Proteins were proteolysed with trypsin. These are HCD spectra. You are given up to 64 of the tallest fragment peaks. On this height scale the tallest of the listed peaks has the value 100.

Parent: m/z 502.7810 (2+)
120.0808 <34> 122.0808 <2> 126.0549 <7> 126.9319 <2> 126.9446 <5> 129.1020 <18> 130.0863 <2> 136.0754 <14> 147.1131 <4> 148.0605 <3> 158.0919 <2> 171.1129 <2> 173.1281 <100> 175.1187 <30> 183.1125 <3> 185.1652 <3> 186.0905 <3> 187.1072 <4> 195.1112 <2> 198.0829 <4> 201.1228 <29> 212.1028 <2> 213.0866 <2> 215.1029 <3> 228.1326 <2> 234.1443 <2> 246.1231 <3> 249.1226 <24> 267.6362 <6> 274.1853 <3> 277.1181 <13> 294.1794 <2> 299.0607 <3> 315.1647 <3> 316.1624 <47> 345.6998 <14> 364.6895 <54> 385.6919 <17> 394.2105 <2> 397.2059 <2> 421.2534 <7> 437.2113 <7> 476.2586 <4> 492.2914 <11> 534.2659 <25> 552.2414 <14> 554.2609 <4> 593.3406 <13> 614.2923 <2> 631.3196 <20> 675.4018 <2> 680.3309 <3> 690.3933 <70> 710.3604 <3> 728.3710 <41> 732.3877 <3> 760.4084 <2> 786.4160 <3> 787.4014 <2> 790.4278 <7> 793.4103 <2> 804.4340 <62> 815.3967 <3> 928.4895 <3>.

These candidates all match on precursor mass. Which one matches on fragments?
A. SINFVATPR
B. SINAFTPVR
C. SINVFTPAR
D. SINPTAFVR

D
Ion matches (b and y): 6 for A, 7 for B, 6 for C and 10 for D.

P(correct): 99%
Matched peaks: 120.0808 (imm. F), 158.0919 (y1-NH3), 173.1281 (a2), 175.1187 (y1), 183.1125 (b2-H2O), 201.1228 (b2), 212.1028 (int. NP), 228.1326 (int. IN), 274.1853 (y2), 315.1647 (b3), 345.6998 (y6++), 394.2105 (b4-H2O), 421.2534 (y3), 492.2914 (y4), 593.3406 (y5), 690.3933 (y6), 786.4160 (y7-H2O), 787.4014 (y7-NH3), 804.4340 (y7)